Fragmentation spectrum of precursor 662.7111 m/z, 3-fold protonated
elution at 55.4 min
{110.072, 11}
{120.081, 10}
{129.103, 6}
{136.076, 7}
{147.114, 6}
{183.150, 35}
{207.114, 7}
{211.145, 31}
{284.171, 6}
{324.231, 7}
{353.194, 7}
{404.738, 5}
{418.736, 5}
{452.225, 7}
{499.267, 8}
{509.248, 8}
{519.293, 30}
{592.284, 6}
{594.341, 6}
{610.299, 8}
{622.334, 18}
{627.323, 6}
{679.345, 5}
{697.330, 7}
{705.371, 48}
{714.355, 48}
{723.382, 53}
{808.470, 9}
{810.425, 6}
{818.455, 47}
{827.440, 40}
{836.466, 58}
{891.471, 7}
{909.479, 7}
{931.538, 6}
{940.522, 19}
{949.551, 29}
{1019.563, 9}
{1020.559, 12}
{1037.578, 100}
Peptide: IGGHSGITIIPLISQTNHK, confident, 99%
PTMs: none | Formula: C88H148N26O26 | Precursor mass error: +2.8 ppm | Share of listed intensity explained: 91% | Backbone bonds with an ion: 13 of 18 | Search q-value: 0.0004 | Taxon: Saccharomyces cerevisiae | Observed mass: 1985.111 Da | Peptide ends: one end was not made by the enzyme | Residues whose order the peaks leave open: I1-S5, T16-N17
Peak assignments: 110.072 Imm-H, 129.103 y1-H2O, 147.114 y1, 183.150 int IP-CO, 211.145 int IP, 284.171 y2, 324.231 int IIP, 418.736 b9^2+, 452.225 b5, 499.267 y4, 509.248 b6, 519.293 y9^2+, 594.341 a7, 610.299 y5-NH3, 622.334 b7, 627.323 y5, 697.330 y6-NH3, 705.371 b8-H2O, 714.355 y6, 723.382 b8, 808.470 a9, 818.455 b9-H2O, 827.440 y7, 836.466 b9, 931.538 b10-H2O, 940.522 y8, 949.551 b10, 1019.563 y9-H2O, 1020.559 y9-NH3, 1037.578 y9

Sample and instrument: The sample derives from Saccharomyces cerevisiae. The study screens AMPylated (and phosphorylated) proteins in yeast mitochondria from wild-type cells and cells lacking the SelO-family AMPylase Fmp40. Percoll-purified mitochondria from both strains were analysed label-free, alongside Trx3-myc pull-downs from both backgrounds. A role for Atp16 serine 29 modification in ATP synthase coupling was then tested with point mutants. Recorded for this sample: material: mitochondria; genotype: fmp40 deletion; method: Orbitrap Exploris 480, DDA positive mode. Cleavage enzyme: trypsin. The data were collected using HCD fragmentation.